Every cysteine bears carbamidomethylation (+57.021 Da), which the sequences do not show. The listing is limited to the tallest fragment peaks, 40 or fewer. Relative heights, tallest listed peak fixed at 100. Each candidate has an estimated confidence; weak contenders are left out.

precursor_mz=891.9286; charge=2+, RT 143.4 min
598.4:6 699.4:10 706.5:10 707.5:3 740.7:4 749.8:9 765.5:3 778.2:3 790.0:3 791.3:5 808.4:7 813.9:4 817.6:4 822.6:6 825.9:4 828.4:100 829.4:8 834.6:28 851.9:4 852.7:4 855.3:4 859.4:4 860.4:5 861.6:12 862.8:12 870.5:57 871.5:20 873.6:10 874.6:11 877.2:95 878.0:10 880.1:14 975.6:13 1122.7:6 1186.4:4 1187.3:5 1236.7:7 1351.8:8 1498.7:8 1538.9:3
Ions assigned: y8 (828.4), y9 (975.6), y7 (699.4), y13++ (749.8), y12 (1351.8), y13 (1498.7), y8 isotope (829.4), b7 (808.4), y11 (1236.7), y10 (1122.7), y6 (598.4), b7-NH3 (791.3)
Interpretation: [Carbamyl]-AGIFDNFFETGGHSLK 80%; or none of these 20%
Neutral mass: 1781.843 Da

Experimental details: Sample: Bacillus subtilis subsp. subtilis str. 168. Experimental condition: strain: 168 trp+; material: cells; extract: Lys-C digest; method: LTQ Orbitrap Elite, CID. Dissociation method: CID. Fragment m/z values are accurate only to about 0.5.